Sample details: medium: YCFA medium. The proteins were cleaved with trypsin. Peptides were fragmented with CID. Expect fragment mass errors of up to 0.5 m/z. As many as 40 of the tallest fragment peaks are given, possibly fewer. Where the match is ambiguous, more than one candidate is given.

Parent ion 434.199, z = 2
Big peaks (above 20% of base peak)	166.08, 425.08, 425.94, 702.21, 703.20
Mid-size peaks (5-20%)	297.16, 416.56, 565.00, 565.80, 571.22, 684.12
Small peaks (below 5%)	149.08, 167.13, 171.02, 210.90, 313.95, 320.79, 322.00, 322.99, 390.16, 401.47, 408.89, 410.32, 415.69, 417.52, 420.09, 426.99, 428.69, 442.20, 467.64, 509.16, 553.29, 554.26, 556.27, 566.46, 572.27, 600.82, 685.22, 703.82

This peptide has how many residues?
Residue count: 7.

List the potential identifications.
EALQEMF
Assignment confidence: fairly high

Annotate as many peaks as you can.
166.08 = y1 +F; 297.16 = y2 +M; 313.95 = b3 +EAL; 442.20 = b4 +Q; 571.22 = b5 +E; 702.21 = b6 +M; 684.12 = b6-H2O; 425.08 = precursor-H2O(2+); 572.27 = b5 M+1; 703.20 = b6 M+1

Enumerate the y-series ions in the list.
y1 and y2.